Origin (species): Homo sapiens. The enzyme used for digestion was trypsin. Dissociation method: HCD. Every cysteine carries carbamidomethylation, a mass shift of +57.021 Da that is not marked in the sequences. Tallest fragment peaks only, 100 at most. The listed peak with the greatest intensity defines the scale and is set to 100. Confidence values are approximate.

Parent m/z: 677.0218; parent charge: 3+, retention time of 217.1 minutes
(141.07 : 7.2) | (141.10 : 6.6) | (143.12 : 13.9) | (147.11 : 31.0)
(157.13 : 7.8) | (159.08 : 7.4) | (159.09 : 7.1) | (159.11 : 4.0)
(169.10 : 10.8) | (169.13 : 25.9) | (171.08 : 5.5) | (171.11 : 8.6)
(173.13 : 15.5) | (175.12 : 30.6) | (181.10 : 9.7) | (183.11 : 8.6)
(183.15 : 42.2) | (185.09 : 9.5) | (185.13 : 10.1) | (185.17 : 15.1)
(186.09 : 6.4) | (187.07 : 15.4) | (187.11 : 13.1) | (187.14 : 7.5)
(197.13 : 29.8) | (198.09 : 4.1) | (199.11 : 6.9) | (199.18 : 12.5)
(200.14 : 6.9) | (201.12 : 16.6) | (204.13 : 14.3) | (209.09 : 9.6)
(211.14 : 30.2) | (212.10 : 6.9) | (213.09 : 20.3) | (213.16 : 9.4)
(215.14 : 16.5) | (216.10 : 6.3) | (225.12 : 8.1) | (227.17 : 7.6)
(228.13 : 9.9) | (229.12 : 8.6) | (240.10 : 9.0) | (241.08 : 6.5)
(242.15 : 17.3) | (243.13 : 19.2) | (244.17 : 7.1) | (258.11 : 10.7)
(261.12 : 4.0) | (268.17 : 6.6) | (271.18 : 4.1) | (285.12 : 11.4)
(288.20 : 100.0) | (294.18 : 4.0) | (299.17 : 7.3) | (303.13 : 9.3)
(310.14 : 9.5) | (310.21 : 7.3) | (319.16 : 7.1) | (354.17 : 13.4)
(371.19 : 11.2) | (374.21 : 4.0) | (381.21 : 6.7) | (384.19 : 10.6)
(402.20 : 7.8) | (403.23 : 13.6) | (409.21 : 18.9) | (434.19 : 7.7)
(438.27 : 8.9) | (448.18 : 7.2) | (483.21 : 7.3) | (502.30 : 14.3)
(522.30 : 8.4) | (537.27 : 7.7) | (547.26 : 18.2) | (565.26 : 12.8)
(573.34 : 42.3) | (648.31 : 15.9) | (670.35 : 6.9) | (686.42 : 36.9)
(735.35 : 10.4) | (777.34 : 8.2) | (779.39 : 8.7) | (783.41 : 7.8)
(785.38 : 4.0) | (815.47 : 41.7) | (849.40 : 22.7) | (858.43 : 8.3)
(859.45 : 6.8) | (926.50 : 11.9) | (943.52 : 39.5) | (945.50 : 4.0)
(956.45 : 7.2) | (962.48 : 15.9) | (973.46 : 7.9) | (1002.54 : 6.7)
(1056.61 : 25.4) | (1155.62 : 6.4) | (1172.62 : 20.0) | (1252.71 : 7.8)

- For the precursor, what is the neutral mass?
  Neutral mass = 3 × (m/z − 1.00728) = 2028.044 Da.

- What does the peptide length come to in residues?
  Number of residues: 18.

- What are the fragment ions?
  a2 (159.11) | b2-H2O (169.10) | y1 (175.12) | b2 (187.11) | y2-NH3 (271.18) | internal SNT-H2O (285.12) | y2 (288.20) | internal SNT (303.13) | internal PDP (310.14) | internal PVI (310.21) | internal IQE (371.19) | a4 (374.21) | b4-H2O (384.19) | b4 (402.20) | y3 (403.23) | internal PDPV (409.21) | internal PVIQ (438.27) | y4 (502.30) | internal PDPVI (522.30) | a5 (537.27) | b5-H2O (547.26) | b5 (565.26) | y5 (573.34) | y6 (686.42) | b7 (777.34) | y7 (815.47) | y8-NH3 (926.50) | y8 (943.52) | b9 (973.46) | y9 (1056.61) | y11 (1252.71)

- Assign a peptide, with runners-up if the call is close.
  VSNTYPDPVIQELAVDLR
Est. probability: 0.90
Next best: none found